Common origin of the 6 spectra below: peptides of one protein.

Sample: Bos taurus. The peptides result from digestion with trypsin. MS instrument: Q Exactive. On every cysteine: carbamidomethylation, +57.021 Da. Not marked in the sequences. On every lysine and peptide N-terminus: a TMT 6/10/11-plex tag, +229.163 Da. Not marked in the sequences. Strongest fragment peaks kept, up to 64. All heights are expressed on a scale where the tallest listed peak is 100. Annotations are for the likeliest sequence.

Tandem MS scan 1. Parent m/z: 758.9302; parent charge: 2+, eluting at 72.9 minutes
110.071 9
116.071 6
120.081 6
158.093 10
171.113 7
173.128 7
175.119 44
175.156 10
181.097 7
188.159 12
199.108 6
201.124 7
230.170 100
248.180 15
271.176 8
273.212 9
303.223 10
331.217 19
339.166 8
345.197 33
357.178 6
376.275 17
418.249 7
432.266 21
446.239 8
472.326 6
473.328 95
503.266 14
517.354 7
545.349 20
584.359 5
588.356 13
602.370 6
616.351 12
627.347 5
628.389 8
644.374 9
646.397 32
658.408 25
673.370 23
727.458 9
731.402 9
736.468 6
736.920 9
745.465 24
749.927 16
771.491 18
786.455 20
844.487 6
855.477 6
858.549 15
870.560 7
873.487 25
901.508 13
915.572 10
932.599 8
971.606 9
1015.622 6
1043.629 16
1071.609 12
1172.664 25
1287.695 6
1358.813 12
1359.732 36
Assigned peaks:
175.12 y1
644.37 y6
731.40 y7
844.49 y8
901.51 y9
1172.66 y12
345.20 b1
503.27 b3
616.35 b4
673.37 b5
786.46 b6
873.49 b7
158.09 y1-17
271.18 y2-17
627.35 y6-17
855.48 b7-18
418.25 a2
588.36 a4
749.93 prec-18^2+
357.18 internal-SPTA
230.17 intact tag
Proposed sequence: DTGLGLSPTASLR [99%]

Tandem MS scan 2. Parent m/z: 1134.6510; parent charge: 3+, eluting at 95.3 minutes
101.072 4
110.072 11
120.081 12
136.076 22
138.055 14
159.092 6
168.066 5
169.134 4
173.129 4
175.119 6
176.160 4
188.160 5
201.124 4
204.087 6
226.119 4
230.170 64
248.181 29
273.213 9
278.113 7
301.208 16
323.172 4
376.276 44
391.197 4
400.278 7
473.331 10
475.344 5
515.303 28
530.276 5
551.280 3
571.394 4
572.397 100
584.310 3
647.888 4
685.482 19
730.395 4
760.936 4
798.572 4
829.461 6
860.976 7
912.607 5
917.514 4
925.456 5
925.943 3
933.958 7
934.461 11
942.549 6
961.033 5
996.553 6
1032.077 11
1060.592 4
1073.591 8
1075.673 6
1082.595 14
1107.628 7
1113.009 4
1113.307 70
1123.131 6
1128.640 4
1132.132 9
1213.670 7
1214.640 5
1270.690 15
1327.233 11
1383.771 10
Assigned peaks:
376.28 y1
475.34 y2
572.40 y3
685.48 y4
798.57 y5
912.61 y6
1075.67 y7
301.21 b1
400.28 b2
515.30 b3
730.40 b5
829.46 b6
942.55 b7
273.21 a1
1113.31 prec-64^3+
1128.64 prec-18^3+
391.20 internal-YNL
101.07 Imm-Q
136.08 Imm-Y
230.17 intact tag
Proposed sequence: AVDQSVLLM(ox)RPEAELSAATVYNLLPVK [90%]

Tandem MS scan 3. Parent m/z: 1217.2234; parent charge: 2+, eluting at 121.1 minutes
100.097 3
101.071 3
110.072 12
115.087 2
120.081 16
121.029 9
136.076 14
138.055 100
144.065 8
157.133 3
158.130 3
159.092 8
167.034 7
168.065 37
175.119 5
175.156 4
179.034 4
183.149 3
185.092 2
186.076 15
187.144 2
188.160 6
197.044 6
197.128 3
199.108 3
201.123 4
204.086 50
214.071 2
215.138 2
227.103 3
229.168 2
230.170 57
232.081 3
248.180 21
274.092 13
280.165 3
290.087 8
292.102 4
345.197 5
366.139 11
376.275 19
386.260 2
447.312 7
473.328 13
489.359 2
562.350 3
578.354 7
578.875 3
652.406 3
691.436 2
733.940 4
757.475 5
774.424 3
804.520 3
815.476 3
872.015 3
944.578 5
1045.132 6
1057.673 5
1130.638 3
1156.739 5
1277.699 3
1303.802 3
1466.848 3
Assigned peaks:
376.28 y1
447.31 y2
578.35 y3
691.44 y4
804.52 y5
1130.64 y7
1277.70 y8
1045.13 y13^2+
345.20 b1
944.58 b4
1057.67 b5
1156.74 b6
1303.80 b7
652.41 b7^2+
1466.85 b8
733.94 b8^2+
815.48 b9^2+
872.02 b10^2+
120.08 Imm-F
136.08 Imm-Y
230.17 intact tag
Proposed sequence: DLKELVFYYLIMAK [99%]

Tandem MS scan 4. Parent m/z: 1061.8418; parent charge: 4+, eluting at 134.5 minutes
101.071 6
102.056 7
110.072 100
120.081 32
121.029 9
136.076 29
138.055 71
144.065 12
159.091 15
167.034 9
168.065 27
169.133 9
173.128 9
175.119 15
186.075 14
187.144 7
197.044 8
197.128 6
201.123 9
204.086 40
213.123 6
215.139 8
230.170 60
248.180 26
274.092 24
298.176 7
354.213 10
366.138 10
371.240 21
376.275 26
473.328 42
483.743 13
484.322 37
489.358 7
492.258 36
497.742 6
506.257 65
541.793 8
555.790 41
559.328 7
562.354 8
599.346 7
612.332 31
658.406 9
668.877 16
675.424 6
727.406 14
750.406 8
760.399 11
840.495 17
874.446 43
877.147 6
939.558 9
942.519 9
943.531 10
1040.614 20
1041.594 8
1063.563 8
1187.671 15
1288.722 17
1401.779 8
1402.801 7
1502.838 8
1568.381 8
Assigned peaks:
175.12 y1
371.24 y3
484.32 y4
599.35 y5
727.41 y6
840.50 y7
939.56 y8
1040.61 y9
1187.67 y10
1288.72 y11
1502.84 y13
559.33 b3
760.40 b5
874.45 b6
506.26 b7^2+
555.79 b8^2+
612.33 b9^2+
668.88 b10^2+
750.41 b11^2+
877.15 b19^3+
354.21 y3-17
497.74 b7-17^2+
169.13 internal-PV-28
173.13 internal-VT-28
187.14 internal-TL-28
197.13 internal-PV
201.12 internal-VT
215.14 internal-TL
101.07 Imm-Q
102.06 Imm-E
110.07 Imm-H
120.08 Imm-F
136.08 Imm-Y
230.17 intact tag
Proposed sequence: TEVSNNHVLIYLDKVTNETLTLTFTVLQDIPVR [99%]

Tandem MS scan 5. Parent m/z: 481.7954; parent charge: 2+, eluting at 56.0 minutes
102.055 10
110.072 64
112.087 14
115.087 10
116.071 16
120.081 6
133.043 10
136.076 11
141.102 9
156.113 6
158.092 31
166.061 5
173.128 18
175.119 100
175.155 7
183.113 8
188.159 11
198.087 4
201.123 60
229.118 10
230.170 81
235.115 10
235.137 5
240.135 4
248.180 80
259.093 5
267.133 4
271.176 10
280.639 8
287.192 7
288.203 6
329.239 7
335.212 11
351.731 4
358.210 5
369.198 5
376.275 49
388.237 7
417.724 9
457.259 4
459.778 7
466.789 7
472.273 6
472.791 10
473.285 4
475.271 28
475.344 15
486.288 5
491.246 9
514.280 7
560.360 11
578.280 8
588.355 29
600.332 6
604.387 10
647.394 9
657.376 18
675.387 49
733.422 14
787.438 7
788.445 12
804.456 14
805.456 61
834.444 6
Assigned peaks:
175.12 y1
288.20 y2
287.19 b1
388.24 b2
475.27 b3
588.36 b4
675.39 b5
158.09 y1-17
271.18 y2-17
358.21 y3-17
457.26 b3-18
657.38 b5-18
560.36 a4
647.39 a5
472.79 prec-18^2+
473.29 prec-17^2+
112.09 Imm-R-17
230.17 intact tag
Proposed sequence: GTSLSIR [99%]

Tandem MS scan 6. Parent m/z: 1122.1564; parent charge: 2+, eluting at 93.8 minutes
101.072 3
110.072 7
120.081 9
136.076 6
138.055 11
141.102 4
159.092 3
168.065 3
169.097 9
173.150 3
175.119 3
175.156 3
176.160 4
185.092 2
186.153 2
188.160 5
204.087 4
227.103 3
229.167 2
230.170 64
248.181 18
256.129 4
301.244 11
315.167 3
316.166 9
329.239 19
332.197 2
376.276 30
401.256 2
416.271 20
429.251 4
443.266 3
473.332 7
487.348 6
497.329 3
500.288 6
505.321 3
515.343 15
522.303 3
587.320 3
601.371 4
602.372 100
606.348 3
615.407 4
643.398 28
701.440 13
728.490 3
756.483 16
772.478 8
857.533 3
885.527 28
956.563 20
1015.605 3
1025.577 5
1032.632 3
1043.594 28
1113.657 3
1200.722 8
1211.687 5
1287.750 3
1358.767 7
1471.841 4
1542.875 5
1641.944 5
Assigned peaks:
376.28 y1
505.32 y2
602.37 y3
701.44 y4
772.48 y5
1032.63 y7
1200.72 y9
1287.75 y10
329.24 b1
416.27 b2
515.34 b3
643.40 b4
756.48 b5
885.53 b6
956.56 b7
1043.59 b8
1211.69 b10
1471.84 b12
1542.88 b13
1641.94 b14
1015.61 y7-17
497.33 b3-18
1025.58 b8-18
301.24 a1
487.35 a3
615.41 a4
728.49 a5
857.53 a6
141.10 internal-PA-28
169.10 internal-PA
185.09 internal-SP
227.10 internal-PE
256.13 internal-ASP
315.17 internal-SVQ
316.17 internal-PAF
332.20 internal-AFL
429.25 internal-PAFL
500.29 internal-PAFLA
101.07 Imm-Q
120.08 Imm-F
230.17 intact tag
Proposed sequence: VSVQLEASPAFLAVPEK [99%]

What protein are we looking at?
Alpha-2-macroglobulin (A2M, Q7SIH1).